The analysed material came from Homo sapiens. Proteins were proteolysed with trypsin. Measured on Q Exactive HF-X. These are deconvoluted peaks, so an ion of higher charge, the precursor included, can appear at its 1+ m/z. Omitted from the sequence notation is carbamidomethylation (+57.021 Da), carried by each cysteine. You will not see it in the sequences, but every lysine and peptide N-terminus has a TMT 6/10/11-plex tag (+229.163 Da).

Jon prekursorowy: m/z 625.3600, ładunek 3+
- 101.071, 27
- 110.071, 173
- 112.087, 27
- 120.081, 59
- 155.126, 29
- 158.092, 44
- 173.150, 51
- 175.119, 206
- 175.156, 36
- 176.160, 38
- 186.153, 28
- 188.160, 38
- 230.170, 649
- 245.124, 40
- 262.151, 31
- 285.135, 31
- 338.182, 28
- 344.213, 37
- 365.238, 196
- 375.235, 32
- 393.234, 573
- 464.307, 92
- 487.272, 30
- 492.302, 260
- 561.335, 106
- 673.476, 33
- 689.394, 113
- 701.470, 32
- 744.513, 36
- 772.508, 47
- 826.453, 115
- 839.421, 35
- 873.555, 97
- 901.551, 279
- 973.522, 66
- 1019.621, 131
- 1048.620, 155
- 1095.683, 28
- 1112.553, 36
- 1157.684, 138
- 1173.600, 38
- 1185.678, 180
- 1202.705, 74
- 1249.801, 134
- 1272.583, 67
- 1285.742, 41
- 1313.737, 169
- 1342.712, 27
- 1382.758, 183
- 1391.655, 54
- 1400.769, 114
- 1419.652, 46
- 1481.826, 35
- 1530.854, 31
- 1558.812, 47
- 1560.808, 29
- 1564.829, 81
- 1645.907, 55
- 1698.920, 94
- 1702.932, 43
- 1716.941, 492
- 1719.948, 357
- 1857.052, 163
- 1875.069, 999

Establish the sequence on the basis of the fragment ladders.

The precursor at m/z 625.3600 with charge 3+ has a neutral mass of 1873.058 Da.

The y-ion series, read from the C-terminus, with a start of 19.018 (water plus a proton):
y1 175.119: +156.101 = R
y2 262.151: +87.032 = S
y3 375.235: +113.084 = L/I
y5 561.335: +186.100 = a mass that would fit S + V
y6 689.394: +128.059 = Q
y7 826.453: +137.059 = H
y8 973.522: +147.069 = F
y10 1173.600: +200.078 = a mass that would fit A + E
y11 1530.854: +357.254 = K(+229.16)
Difference between MH+ and the last y ion: 343.21 = N with the terminal +229.16

b series, read from the N-terminus, starting from a proton (1.007):
b1 344.213: +343.206 = N with the terminal +229.16
b2 701.470: +357.257 = K(+229.16)
b3 772.508: +71.038 = A
b4 901.551: +129.043 = E
b5 1048.620: +147.069 = F
b6 1185.678: +137.058 = H
b7 1313.737: +128.059 = Q
b8 1400.769: +87.032 = S

b 1400.769 plus y 375.235 differs from the neutral mass plus two protons by 99.07 = V

The spectrum is assigned to NKAEFHQSVISR, calculated mass 1873.058 Da. The masses do not tell L from I, so that choice is not read from the ladders.

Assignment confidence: confident
Fragment ions:
- 101.071: imm. Q
- 110.071: imm. H
- 112.087: imm. R-NH3
- 120.081: imm. F
- 158.092: y1-NH3
- 175.119: y1
- 230.170: intact tag
- 245.124: y2-NH3
- 262.151: y2
- 344.213: b1
- 375.235: y3
- 561.335: y5
- 673.476: a2
- 689.394: y6
- 701.470: b2
- 744.513: a3
- 772.508: b3
- 826.453: y7
- 873.555: a4
- 901.551: b4
- 973.522: y8
- 1048.620: b5
- 1157.684: a6
- 1173.600: y10
- 1185.678: b6
- 1285.742: a7
- 1313.737: b7
- 1382.758: b8-H2O
- 1400.769: b8
- 1481.826: b9-H2O
- 1530.854: y11